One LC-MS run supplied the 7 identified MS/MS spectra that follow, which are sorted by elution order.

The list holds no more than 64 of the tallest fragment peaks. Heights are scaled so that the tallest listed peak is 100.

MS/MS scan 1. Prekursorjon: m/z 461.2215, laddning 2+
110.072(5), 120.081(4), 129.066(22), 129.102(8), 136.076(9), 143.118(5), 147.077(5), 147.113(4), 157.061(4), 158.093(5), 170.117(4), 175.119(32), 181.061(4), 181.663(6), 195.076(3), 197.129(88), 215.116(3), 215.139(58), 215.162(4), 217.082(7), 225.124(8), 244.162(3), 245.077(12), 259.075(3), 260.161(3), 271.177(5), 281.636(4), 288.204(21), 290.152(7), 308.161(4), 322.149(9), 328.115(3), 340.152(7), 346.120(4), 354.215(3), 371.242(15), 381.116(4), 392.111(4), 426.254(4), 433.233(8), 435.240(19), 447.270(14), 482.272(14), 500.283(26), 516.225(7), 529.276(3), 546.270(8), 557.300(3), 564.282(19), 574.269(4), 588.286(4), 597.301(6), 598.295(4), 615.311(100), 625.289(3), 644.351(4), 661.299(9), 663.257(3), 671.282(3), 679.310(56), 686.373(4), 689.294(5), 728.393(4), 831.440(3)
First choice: EIDEM[Oxidation]LR
ID confidence: near certain, 99%
Elemental formula: C37H64N10O15S
Theoretical neutral mass: 920.4273 Da
Bond coverage: 5 of 6
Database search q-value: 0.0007
Source protein: Probable conserved ATP-binding protein ABC transporter (Rv3197, O53343)
Fragment ions: 158.093 is y1-NH3; 175.119 is y1; 215.139 is a2; 225.124 is b2-H2O; 271.177 is y2-NH3; 288.204 is y2; 371.242 is y3-CH4SO; 392.111 is internal DEM[Oxidation]; 435.240 is y3; 500.283 is y4-CH4SO; 546.270 is y4-H2O; 564.282 is y4; 615.311 is y5-CH4SO; 661.299 is y5-H2O; 679.310 is y5; 728.393 is y6-CH4SO

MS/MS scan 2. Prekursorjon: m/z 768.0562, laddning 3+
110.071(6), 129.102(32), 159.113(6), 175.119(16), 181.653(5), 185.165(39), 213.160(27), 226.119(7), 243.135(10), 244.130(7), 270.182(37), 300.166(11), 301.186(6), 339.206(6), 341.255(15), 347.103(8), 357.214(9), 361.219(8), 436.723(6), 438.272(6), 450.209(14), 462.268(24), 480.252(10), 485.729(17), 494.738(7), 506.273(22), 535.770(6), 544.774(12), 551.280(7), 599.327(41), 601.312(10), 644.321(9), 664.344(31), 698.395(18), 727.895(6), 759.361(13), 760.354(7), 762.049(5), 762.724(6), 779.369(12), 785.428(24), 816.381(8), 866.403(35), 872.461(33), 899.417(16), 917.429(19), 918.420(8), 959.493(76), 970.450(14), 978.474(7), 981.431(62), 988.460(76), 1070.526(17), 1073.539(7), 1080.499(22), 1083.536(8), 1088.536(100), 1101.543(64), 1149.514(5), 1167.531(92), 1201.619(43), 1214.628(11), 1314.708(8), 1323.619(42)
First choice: KLDSEADGTALIESSSVHTSVR
ID confidence: near certain, 98%
Elemental formula: C95H160N28O38
Theoretical neutral mass: 2301.1448 Da
Bond coverage: 16 of 21
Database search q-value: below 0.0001
Source protein: Exopolyphosphatase 1 (ppx1, P9WHV5)
Fragment ions: 110.071 is imm(H); 175.119 is y1; 243.135 is internal IE; 300.166 is y5^2+; 339.206 is b3-H2O; 357.214 is b3; 361.219 is y3; 450.209 is b9-H2O^2+; 462.268 is y4; 480.252 is y9^2+; 485.729 is b10-H2O^2+; 494.738 is b10^2+; 535.770 is y10-H2O^2+; 544.774 is y10^2+; 551.280 is b11^2+; 599.327 is y5; 601.312 is y11^2+; 644.321 is b6; 698.395 is y6; 759.361 is b7; 762.049 is prec-H2O^3+; 785.428 is y7; 816.381 is b8; 872.461 is y8; 899.417 is b9-H2O; 917.429 is b9; 959.493 is y9; 970.450 is b10-H2O; 988.460 is b10; 1070.526 is y10-H2O; 1083.536 is b11-H2O; 1088.536 is y10; 1101.543 is b11; 1201.619 is y11; 1214.628 is b12; 1314.708 is y12
Likely co-fragmented peptide: LVGVSVDSDGTPAYR, 2+, precursor 768.39. Ions: 213.160 is b2; 270.182 is b3; 506.273 is y4; 664.344 is y6; 779.369 is y7; 866.403 is y8; 981.431 is y9; 1080.499 is y10; 1167.531 is y11; 1323.619 is y13

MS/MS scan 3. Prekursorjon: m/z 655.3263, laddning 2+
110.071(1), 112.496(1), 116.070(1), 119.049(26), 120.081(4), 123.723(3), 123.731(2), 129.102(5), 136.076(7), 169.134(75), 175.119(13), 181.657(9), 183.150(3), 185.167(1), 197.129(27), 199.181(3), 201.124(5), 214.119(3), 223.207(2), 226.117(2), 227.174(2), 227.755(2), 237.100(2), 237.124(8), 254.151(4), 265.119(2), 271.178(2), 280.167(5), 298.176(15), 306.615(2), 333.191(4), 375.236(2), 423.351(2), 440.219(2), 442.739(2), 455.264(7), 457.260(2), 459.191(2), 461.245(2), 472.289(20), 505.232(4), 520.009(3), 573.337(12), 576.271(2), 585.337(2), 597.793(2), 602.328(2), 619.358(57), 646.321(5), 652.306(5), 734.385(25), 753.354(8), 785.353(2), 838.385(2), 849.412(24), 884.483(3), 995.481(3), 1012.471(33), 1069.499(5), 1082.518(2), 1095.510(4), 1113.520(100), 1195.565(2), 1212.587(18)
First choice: PVTYDDFPSLR
ID confidence: near certain, 99%
Elemental formula: C60H88N14O19
Theoretical neutral mass: 1308.6350 Da
Bond coverage: 9 of 10
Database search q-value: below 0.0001
Source protein: Probable enoyl-CoA hydratase EchA15 (Enoyl hydrase) (Unsaturated acyl-CoA hydratase) (Crotonase) (echA15, I6YA03)
Fragment ions: 120.081 is imm(F); 136.076 is imm(Y); 169.134 is a2; 175.119 is y1; 197.129 is b2; 201.124 is internal VT; 237.124 is internal TY-CO; 265.119 is internal TY; 271.178 is y2-NH3; 280.167 is b3-H2O; 298.176 is b3; 375.236 is y3; 455.264 is y4-NH3; 461.245 is b4; 472.289 is y4; 576.271 is b5; 597.793 is y10-H2O^2+; 602.328 is y5-NH3; 619.358 is y5; 646.321 is prec-H2O^2+; 734.385 is y6; 849.412 is y7; 1012.471 is y8; 1095.510 is y9-H2O; 1113.520 is y9; 1195.565 is y10-NH3; 1212.587 is y10

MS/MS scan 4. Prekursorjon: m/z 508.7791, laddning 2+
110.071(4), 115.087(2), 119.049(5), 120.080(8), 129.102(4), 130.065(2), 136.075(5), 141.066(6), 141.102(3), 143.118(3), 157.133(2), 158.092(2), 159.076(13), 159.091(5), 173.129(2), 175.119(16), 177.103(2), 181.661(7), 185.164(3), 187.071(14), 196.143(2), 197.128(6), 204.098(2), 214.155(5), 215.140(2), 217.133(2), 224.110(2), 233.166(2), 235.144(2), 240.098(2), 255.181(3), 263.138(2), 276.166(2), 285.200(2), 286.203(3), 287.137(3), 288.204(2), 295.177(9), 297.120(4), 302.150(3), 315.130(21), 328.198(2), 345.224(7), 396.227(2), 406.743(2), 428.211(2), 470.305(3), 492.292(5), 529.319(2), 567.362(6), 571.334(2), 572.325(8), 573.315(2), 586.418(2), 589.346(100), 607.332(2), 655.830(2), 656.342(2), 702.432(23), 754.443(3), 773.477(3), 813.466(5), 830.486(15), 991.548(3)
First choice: GEQLPFGLR
ID confidence: near certain, 99%
Elemental formula: C46H73N13O13
Theoretical neutral mass: 1015.5451 Da
Bond coverage: 7 of 8
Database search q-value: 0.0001
Source protein: Mycolipanoate synthase (msl3, A0A089QRB9)
Fragment ions: 120.080 is imm(F); 158.092 is y1-NH3; 159.076 is a2; 175.119 is y1; 187.071 is b2; 287.137 is a3; 288.204 is y2; 295.177 is y5^2+; 297.120 is b3-H2O; 302.150 is internal PFG; 315.130 is b3; 328.198 is y3-NH3; 345.224 is y3; 428.211 is b4; 492.292 is y4; 572.325 is y5-NH3; 589.346 is y5; 702.432 is y6; 813.466 is y7-NH3; 830.486 is y7

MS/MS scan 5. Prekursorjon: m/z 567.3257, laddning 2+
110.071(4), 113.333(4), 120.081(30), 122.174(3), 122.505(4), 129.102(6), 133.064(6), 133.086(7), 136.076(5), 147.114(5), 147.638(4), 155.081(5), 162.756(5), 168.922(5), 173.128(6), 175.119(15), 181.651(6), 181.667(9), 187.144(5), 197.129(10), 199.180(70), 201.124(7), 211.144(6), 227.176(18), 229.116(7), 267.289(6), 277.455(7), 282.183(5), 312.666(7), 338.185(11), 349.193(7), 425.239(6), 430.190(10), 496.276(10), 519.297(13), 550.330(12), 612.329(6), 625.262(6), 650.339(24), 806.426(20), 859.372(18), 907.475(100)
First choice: LITGVMGLAMK
ID confidence: near certain, 99%
Elemental formula: C50H92N12O13S2
Theoretical neutral mass: 1132.6348 Da
Bond coverage: 6 of 10
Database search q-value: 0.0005
Source protein: ATPase BagB (bagB, I6Y498)
Fragment ions: 129.102 is y1-H2O; 147.114 is y1; 199.180 is a2; 227.176 is b2; 349.193 is y3; 519.297 is y5; 650.339 is y6; 806.426 is y8; 907.475 is y9

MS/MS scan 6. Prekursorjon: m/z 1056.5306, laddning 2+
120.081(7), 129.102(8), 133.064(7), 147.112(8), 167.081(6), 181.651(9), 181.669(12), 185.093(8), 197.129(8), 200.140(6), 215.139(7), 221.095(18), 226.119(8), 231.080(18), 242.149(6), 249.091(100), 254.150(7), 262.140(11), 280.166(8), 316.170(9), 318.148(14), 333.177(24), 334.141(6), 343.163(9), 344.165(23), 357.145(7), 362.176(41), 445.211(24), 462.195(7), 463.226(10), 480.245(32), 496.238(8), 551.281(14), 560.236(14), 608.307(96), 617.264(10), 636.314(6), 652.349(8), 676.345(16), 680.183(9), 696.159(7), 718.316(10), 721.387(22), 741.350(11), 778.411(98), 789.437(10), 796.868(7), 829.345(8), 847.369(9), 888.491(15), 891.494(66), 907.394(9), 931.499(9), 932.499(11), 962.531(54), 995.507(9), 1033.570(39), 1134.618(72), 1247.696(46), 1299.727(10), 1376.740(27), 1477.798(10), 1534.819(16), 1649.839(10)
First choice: M[Oxidation]TLTDGTELTAALGIGAFADK
ID confidence: near certain, 99%
Elemental formula: C91H150N22O33S
Theoretical neutral mass: 2111.0456 Da
Bond coverage: 19 of 20
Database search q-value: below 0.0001
Source protein: S-nitrosomycothiol reductase MscR (mscR, O53533)
Fragment ions: 120.081 is imm(F); 129.102 is y1-H2O; 147.112 is y1; 185.093 is b2-CH4SO; 197.129 is internal TL-H2O; 215.139 is internal TL; 221.095 is a2; 231.080 is b2-H2O; 242.149 is internal ALG; 249.091 is b2; 262.140 is y2; 333.177 is y3; 334.141 is internal FAD; 344.165 is b3-H2O; 362.176 is b3; 445.211 is b4-H2O; 463.226 is b4; 480.245 is y4; 551.281 is y5; 560.236 is b5-H2O; 608.307 is y6; 617.264 is b6-H2O; 718.316 is b7-H2O; 721.387 is y7; 778.411 is y8; 891.494 is y9; 932.499 is y19^2+; 962.531 is y10; 1033.570 is y11; 1134.618 is y12; 1247.696 is y13; 1376.740 is y14; 1477.798 is y15; 1534.819 is y16; 1649.839 is y17

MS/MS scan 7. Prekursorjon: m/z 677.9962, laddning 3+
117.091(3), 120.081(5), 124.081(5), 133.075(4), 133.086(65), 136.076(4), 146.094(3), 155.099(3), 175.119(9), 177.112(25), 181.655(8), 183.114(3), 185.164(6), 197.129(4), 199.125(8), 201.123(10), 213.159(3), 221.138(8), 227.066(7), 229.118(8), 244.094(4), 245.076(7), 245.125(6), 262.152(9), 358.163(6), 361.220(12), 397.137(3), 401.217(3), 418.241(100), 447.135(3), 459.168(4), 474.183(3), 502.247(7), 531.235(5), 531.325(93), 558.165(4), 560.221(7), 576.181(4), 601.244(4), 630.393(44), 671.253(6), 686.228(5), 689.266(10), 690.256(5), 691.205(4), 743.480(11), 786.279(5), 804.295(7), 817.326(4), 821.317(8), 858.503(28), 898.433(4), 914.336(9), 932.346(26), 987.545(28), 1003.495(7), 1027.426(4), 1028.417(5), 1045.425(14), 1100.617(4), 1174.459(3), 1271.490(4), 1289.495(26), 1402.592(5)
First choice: LDDDTEDQIEDLVLGVSR
ID confidence: near certain, 99%
Elemental formula: C84H138N22O36
Theoretical neutral mass: 2030.9644 Da
Bond coverage: 15 of 17
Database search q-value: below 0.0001
Source protein: Phosphoglucosamine mutase (glmM, P9WN41)
Fragment ions: 175.119 is y1; 185.164 is internal LV-CO; 201.123 is a2; 213.159 is internal LV; 227.066 is internal ED-H2O; 229.118 is b2; 244.094 is internal DQ; 245.076 is internal ED; 245.125 is y2-NH3; 262.152 is y2; 358.163 is internal IED; 361.220 is y3; 401.217 is y4-NH3; 418.241 is y4; 447.135 is internal DDDT; 459.168 is b4; 474.183 is internal TEDQ; 531.325 is y5; 560.221 is b5; 630.393 is y6; 671.253 is b6-H2O; 689.266 is b6; 743.480 is y7; 786.279 is b7-H2O; 804.295 is b7; 858.503 is y8; 914.336 is b8-H2O; 932.346 is b8; 987.545 is y9; 1027.426 is b9-H2O; 1028.417 is b9-NH3; 1045.425 is b9; 1100.617 is y10; 1174.459 is b10; 1271.490 is b11-H2O; 1289.495 is b11; 1402.592 is b12

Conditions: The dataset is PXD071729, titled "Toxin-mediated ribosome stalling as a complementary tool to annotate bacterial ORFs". The biological material was derived from Mycobacterium tuberculosis H37Rv. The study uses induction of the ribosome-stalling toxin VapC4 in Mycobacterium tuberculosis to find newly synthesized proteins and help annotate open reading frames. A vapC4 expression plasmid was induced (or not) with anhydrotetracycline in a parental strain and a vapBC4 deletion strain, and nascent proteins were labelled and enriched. The digestion used trypsin. The measurements were made on Orbitrap Eclipse.